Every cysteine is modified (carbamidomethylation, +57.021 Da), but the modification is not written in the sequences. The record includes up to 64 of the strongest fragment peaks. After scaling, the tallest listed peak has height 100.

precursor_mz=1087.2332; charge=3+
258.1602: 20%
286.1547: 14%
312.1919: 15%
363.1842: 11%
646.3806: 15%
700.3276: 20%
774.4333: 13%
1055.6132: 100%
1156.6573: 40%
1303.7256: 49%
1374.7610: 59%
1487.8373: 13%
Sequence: WVEDGLTDTLEQSGLGAIAFTPLAQGLLTDK (fairly confident, 90%)
Formula: C146H231N35O49
Backbone bonds with an ion: 10 of 30
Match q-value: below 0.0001
From protein: L-glyceraldehyde 3-phosphate reductase (mgrA, A0AAJ5SLN0)
Position in protein: 217-247
Precursor neutral mass: 3258.678 Da
Marked peaks:
363.1842 → y3+ +TDK
646.3806 → y6+ +GLL
774.4333 → y7+ +Q
1055.6132 → y10+ +PLA
1156.6573 → y11+ +T
1303.7256 → y12+ +F
1374.7610 → y13+ +A
1487.8373 → y14+ +I
286.1547 → b2+ +WV
700.3276 → b6+
258.1602 → a2+
312.1919 → TPL internal

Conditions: Taxonomy: Microbacterium sp. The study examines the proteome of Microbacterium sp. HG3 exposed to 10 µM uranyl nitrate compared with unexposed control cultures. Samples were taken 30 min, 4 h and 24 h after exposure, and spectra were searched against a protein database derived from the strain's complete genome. Sample conditions: strain: HG3. Protein digestion was performed with trypsin. The mass spectrometer was Q Exactive HF.